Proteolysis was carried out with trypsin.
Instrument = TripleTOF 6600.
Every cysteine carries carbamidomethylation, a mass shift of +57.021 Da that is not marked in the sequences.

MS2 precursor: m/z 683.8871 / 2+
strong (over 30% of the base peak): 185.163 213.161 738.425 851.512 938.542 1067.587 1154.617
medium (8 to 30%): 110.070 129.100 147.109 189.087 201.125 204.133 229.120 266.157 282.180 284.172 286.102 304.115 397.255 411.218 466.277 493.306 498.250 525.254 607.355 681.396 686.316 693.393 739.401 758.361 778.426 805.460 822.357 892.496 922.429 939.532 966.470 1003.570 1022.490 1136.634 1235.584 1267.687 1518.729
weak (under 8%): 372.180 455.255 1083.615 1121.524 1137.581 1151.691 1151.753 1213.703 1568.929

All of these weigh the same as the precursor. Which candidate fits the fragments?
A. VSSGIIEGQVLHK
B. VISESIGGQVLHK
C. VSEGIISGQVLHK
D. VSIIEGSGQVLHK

B = VISESIGGQVLHK. Series b and y, matched ions: 5 for A, 11 for B, 5 for C and 6 for D.

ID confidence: 0.99
Matched peaks: 284.17 = y2 | 397.26 = y3 | 681.40 = y6 | 738.43 = y7 | 851.51 = y8 | 938.54 = y9 | 1067.59 = y10 | 1154.62 = y11 | 1267.69 = y12 | 213.16 = b2 | 1083.62 = b11 | 607.36 = y5-NH3 | 1137.58 = y11-NH3 | 282.18 = b3-H2O | 498.25 = b5-H2O | 185.16 = a2 | 201.13 = int IS | 286.10 = int SES-H2O | 304.12 = int SES | 110.07 = imm(H)